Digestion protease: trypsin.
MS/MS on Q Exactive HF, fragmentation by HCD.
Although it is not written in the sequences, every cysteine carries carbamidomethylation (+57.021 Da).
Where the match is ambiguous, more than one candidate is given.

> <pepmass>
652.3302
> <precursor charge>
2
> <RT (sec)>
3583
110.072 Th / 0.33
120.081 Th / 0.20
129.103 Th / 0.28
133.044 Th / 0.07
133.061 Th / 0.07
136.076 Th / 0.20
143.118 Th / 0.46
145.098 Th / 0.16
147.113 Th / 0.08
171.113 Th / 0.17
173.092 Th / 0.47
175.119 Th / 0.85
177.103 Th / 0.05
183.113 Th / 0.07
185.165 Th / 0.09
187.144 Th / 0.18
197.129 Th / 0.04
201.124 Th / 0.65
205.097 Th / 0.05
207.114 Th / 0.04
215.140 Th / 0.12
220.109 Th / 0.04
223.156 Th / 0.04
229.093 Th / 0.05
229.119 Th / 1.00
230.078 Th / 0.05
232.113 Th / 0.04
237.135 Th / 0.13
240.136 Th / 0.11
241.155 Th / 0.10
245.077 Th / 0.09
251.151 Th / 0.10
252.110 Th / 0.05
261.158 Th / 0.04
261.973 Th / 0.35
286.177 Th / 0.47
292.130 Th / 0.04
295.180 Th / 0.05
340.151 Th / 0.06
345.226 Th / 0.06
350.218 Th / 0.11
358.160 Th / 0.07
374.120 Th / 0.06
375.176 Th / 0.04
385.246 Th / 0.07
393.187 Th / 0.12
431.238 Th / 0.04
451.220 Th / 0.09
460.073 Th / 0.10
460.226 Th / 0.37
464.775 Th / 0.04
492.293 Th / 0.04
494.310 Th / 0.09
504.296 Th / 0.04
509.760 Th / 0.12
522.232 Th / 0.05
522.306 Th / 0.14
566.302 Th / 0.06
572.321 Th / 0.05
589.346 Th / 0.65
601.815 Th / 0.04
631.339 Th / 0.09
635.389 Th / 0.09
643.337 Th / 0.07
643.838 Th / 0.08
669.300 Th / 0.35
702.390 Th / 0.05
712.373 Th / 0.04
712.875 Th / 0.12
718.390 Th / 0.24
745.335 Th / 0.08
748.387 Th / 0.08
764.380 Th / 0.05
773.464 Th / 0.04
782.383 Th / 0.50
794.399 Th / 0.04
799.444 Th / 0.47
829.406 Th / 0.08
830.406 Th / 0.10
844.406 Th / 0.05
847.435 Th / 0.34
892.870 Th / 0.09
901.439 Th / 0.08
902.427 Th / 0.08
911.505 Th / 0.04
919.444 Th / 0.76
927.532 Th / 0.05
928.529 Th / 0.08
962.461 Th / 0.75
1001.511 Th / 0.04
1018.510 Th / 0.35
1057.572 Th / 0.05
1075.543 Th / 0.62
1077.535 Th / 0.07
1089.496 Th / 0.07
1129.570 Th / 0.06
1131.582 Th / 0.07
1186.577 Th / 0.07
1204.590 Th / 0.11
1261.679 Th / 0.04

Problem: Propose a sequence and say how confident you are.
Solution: {"VEIN[+0.9840]EEPFGIR": "99%"}

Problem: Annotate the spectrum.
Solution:
mz,ion
120.081,immonium F
175.119,y1+
201.124,a2+
229.119,b2+
295.180,y5++
340.151,int(EIN[+0.9840]-H2O)
345.226,y3+
358.160,int(EIN[+0.9840])
374.120,int(N[+0.9840]EE)
492.293,y4+
572.321,y5-NH3+
589.346,y5+
718.390,y6+
830.406,y7-NH3+
847.435,y7+
962.461,y8+
1075.543,y9+
1186.577,y10-H2O+
1204.590,y10+

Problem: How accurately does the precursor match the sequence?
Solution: Theoretical m/z 652.3301; mass error +0.2 ppm.

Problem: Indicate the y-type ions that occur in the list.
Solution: y1, y3, y4, y5, y6, y7, y8, y9 and y10.

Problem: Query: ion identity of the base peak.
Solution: m/z 229.119 is labelled b2+, which refers to the first 2 residues (VE), charge 1+.